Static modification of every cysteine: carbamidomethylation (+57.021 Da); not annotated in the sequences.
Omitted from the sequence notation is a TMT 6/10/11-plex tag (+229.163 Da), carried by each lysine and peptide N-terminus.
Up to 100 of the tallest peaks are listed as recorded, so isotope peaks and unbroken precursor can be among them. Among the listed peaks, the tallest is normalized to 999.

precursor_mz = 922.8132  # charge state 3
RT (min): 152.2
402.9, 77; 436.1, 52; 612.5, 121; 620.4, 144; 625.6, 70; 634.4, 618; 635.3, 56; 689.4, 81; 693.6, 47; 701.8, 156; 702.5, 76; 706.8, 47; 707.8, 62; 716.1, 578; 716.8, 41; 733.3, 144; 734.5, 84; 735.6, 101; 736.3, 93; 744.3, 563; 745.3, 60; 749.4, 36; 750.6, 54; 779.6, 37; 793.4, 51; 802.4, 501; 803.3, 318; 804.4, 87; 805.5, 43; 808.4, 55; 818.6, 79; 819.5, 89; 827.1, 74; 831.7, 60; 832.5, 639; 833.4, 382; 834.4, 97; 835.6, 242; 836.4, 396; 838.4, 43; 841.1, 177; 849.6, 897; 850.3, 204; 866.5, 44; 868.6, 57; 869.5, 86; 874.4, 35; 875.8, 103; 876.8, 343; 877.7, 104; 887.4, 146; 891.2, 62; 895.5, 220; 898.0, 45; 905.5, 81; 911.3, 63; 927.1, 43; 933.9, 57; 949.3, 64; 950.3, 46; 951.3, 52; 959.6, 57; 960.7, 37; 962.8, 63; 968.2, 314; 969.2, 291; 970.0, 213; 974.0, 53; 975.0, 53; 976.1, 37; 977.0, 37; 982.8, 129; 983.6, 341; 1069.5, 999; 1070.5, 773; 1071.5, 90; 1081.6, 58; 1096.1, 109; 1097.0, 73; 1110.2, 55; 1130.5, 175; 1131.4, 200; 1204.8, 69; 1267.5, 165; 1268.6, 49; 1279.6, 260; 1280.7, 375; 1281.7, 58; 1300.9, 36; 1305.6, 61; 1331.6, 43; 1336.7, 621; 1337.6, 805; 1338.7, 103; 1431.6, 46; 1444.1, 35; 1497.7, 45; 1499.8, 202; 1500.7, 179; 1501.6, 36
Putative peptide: ECTIVPSNHYGPIPGIPVGSTWR
Match confidence: confident, 99%
Modifications: only the fixed ones
Calculated mass: 2765.4162 Da
Intensity explained: 52%
Backbone bonds with an ion: 11 of 22
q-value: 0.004
Source protein: E3 ubiquitin-protein ligase UHRF2 (UHRF2, Q96PU4)
Annotated peaks:
634.4 b9^2
716.1 b10^2
733.3 b4
734.5 b4 iso1
744.3 b11^2
802.4 y7
803.3 y7 iso1
832.5 b5
833.4 b5 iso1
849.6 b13^2
875.8 y16^2
898.0 b14^2
968.2 y18^2
982.8 b16^2
1069.5 y10
1070.5 y10 iso1
1130.5 b8
1204.8 y22^2
1267.5 b9
1268.6 b9 iso1
1279.6 y12
1336.7 y13
1499.8 y14
1500.7 y14 iso1

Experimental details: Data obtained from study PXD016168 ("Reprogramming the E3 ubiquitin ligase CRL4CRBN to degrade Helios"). Sample species: Homo sapiens. Recorded for this sample: run type: fraction series; strain: Jurkat; material: cells; health: T-cell acute lymphoblastic leukemia cell line; time: 4 hours; tmt channels: vehicle (DMSO) x3, ALV1 1 µM, ALV2 1 µM; fraction: 4. The digest was prepared with trypsin. The instrument in this experiment was Orbitrap Fusion Lumos; ions were fragmented by CID. The fragment scans are low resolution (about ±0.5 m/z).